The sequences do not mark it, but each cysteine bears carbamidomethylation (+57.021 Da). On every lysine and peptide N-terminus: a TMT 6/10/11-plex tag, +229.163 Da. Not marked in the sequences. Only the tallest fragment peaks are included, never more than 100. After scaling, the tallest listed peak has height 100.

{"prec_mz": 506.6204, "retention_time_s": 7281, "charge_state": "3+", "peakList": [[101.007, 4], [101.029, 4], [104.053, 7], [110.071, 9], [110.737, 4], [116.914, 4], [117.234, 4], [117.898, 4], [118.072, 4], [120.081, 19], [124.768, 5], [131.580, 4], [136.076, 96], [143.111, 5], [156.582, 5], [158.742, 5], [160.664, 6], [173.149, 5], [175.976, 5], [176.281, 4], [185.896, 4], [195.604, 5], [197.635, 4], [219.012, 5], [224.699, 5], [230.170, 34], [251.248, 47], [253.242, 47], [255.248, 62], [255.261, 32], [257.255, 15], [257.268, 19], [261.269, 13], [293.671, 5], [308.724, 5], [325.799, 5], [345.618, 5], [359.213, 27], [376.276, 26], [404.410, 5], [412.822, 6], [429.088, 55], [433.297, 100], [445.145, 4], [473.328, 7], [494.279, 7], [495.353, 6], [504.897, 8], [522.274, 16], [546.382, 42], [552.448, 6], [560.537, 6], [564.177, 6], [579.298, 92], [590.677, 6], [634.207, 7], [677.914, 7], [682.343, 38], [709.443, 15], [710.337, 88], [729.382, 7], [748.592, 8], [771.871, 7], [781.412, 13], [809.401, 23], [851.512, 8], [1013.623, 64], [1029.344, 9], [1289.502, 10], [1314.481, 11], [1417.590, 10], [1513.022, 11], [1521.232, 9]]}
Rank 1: EYGMVYLGK (almost certain)
Elemental formula: C65[13C]8H114N12[15N]2O18S | Bonds covered: 8 of 8 | Precursor neutral mass: 1516.839 Da | Residues whose order the peaks leave open: none
Peak assignments: 433.297 = y2+ | 136.076 = Imm-Y | 579.298 = b3+ | 710.337 = b4+ | 546.382 = y3+ | 682.343 = a4+ | 230.170 = intact tag | 359.213 = b1+ | 376.276 = y1+ | 809.401 = b5+ | 522.274 = b2+ | 709.443 = y4+ | 781.412 = a5+ | 494.279 = a2+ | 104.053 = Imm-M

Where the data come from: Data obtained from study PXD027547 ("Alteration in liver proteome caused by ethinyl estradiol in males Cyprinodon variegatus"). Organism(s): Cyprinodon variegatus. Experimental condition: run type: fraction series; material: liver; sex: male; TMT mix: 5 ethinyl estradiol 100 ng/L pools and 5 solvent control (DMSO) pools; time: 7 days exposure. Proteolysis: trypsin. The mass spectrometer was LTQ Orbitrap Elite.